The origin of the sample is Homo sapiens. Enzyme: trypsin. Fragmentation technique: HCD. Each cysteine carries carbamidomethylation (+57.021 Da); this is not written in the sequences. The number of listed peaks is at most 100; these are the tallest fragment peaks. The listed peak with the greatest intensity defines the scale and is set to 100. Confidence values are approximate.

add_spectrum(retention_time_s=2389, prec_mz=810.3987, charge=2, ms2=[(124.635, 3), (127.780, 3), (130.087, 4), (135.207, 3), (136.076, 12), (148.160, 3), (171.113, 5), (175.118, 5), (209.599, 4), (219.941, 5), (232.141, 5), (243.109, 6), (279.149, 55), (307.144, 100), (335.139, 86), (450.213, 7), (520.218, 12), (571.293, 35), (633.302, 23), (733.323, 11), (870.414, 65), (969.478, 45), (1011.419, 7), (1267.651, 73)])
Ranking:
1. (+42.01)-FYGQLVGNQPQNGR (probable, 90%)
Theoretical neutral mass: 1618.7852 Da | Intensity explained: 63% | Source protein: Probable E3 ubiquitin-protein ligase DTX3 (DTX3, Q8N9I9) | Observed mass: 1618.783 Da
Fragment annotation: 175.12 -> y1, 232.14 -> y2, 571.29 -> y5, 870.41 -> y8, 969.48 -> y9, 1267.65 -> y12, 335.14 -> b2-H2O, 520.22 -> b4-H2O, 633.30 -> b5-H2O, 243.11 -> internal-NQ, 136.08 -> immonium Y